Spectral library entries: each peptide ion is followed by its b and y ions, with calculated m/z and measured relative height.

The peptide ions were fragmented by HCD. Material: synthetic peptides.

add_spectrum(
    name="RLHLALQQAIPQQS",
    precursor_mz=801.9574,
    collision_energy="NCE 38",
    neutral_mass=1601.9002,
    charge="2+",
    peak_list={106.050: (0.09, "y1"), 234.108: (0.48, "y2"), 362.167: (0.15, "y3"), 407.251: (0.11, "b3"), 416.761: (0.34, "b7++"), 459.220: (0.86, "y4"), 480.791: (0.50, "b8++"), 516.309: (0.27, "b9++"), 520.335: (0.11, "b4"), 591.373: (0.27, "b5"), 704.457: (0.31, "b6"), 832.515: (0.35, "b7"), 960.574: (0.31, "b8"), 1031.611: (1.00, "b9"), 1144.695: (0.53, "b10")}
)

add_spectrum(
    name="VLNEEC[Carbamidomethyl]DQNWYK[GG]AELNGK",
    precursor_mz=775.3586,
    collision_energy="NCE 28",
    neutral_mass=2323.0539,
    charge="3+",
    peak_list={147.113: (0.08, "y1"), 204.134: (0.26, "y2"), 213.160: (0.59, "b2"), 316.174: (0.04, "y6++"), 318.177: (0.36, "y3"), 327.203: (0.14, "b3"), 431.261: (0.37, "y4"), 437.243: (0.09, "y7++"), 456.245: (0.05, "b4"), 518.775: (0.20, "y8++"), 560.304: (0.36, "y5"), 585.288: (0.05, "b5"), 611.814: (0.11, "y9++"), 631.341: (1.00, "y6"), 732.865: (0.05, "y11++"), 790.379: (0.06, "y12++"), 870.394: (0.26, "y13++"), 873.479: (0.58, "y7"), 934.915: (0.29, "y14++"), 999.437: (0.21, "y15++"), 1036.542: (0.58, "y8"), 1056.458: (0.76, "y16++"), 1102.447: (0.10, "b9"), 1113.000: (0.12, "y17++"), 1222.621: (0.25, "y9"), 1288.526: (0.05, "b10"), 1336.664: (0.18, "y10")}
)

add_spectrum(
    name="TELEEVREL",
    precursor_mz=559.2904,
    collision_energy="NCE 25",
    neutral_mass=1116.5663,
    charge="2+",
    peak_list={231.098: (0.77, "b2"), 344.182: (0.15, "b3"), 417.246: (0.10, "y3"), 444.245: (0.15, "y7++"), 473.224: (0.05, "b4"), 493.743: (0.03, "b8++"), 516.314: (0.21, "y4"), 645.357: (0.38, "y5"), 701.335: (0.03, "b6"), 774.399: (0.62, "y6"), 857.436: (0.05, "b7"), 887.483: (1.00, "y7"), 1016.526: (0.03, "y8")}
)